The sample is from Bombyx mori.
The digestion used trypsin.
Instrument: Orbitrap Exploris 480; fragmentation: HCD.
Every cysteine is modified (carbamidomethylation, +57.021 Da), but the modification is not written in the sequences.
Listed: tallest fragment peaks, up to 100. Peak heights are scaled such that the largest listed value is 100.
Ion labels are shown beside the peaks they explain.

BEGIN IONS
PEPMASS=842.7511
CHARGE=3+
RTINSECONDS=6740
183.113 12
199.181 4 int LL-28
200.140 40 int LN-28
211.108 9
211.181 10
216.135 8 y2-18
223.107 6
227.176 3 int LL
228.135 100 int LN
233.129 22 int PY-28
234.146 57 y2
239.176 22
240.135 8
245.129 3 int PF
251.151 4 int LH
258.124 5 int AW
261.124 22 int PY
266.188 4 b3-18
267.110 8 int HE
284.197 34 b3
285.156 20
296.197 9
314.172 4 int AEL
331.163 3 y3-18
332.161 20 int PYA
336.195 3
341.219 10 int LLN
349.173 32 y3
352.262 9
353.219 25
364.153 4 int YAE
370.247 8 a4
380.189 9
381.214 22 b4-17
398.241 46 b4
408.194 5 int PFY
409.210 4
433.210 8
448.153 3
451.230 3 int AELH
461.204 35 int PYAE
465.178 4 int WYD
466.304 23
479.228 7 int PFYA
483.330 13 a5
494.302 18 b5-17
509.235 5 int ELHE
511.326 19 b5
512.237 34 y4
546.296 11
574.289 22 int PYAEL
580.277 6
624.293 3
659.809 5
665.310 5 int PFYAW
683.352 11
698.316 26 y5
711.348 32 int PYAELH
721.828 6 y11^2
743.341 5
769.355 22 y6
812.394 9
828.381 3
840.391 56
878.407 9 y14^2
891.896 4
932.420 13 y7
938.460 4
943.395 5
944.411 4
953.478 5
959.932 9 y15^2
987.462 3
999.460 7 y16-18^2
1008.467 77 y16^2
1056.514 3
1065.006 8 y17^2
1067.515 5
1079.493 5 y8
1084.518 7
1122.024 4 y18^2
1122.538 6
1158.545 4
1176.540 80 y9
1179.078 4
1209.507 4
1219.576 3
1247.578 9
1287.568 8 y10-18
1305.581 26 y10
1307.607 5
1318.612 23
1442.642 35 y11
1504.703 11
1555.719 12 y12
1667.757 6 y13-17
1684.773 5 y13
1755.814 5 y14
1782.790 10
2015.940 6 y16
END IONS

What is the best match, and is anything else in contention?
1. GLLNIPYAELHEPFYAWYDSK (99%)